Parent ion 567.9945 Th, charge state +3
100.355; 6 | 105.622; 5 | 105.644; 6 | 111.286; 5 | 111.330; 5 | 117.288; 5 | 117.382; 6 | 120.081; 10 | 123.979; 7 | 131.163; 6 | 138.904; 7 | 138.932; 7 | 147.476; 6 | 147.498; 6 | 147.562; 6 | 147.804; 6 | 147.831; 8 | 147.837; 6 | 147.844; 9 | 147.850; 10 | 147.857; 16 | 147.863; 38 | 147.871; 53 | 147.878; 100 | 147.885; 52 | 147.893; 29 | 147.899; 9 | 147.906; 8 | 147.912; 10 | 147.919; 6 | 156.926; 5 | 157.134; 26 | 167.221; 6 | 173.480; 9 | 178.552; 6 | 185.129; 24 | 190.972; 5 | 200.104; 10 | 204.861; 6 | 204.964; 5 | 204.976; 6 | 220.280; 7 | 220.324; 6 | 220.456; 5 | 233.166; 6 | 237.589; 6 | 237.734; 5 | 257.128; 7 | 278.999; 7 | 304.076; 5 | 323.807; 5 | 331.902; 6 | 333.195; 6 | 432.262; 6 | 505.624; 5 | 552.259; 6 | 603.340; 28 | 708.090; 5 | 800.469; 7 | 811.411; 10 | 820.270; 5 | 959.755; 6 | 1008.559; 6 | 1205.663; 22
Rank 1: ALAQLPALLEQLEHR (60%)
Precursor neutral mass: 1700.962 Da
Annotated peaks: 811.411 = y6, 1205.663 = y10, 603.340 = y10(2+), 185.129 = b2, 157.134 = a2

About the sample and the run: This one is from Nitratidesulfovibrio vulgaris str. Hildenborough. Conditions of this sample: strain: Hildenborough DSM 644; material: whole cell pellet; treatment: no sulfamethoxazole; dose: 0 µM; medium: hydrogen, acetate, sulfate; time: day 31, late stationary phase; extract: tryptic digest of crude extract. Peptides were generated by digestion with trypsin. Which instrument and fragmentation? Orbitrap Fusion and HCD.